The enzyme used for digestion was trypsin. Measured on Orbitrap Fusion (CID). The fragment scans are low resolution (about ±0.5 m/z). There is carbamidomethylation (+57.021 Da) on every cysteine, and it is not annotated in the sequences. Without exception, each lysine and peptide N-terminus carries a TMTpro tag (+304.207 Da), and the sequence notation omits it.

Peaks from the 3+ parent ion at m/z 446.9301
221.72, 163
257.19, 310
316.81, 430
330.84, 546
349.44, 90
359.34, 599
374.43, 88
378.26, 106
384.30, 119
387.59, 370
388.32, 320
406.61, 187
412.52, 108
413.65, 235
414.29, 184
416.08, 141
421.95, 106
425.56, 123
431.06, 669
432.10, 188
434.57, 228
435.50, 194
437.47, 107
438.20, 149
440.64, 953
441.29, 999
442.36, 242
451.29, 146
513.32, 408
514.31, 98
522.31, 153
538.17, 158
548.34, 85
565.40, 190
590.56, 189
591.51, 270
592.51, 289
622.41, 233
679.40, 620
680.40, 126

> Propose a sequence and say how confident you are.
HAFGGNK (prob. 99%)

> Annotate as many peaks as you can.
p-18^3+ = 441.29, y4 = 679.40, b4^2+ = 359.34, b3^2+ = 330.84, b2 = 513.32, b5^2+ = 387.59, b2^2+ = 257.19, y3 = 622.41, y2 = 565.40, b1^2+ = 221.72, y1 = 451.29, y4 M+1 = 680.40, b2 M+1 = 514.31, y2-17 = 548.34

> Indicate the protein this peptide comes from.
ATP-dependent RNA helicase DHX8 (DHX8, Q14562), residues 541 to 547.

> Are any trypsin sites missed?
It has none.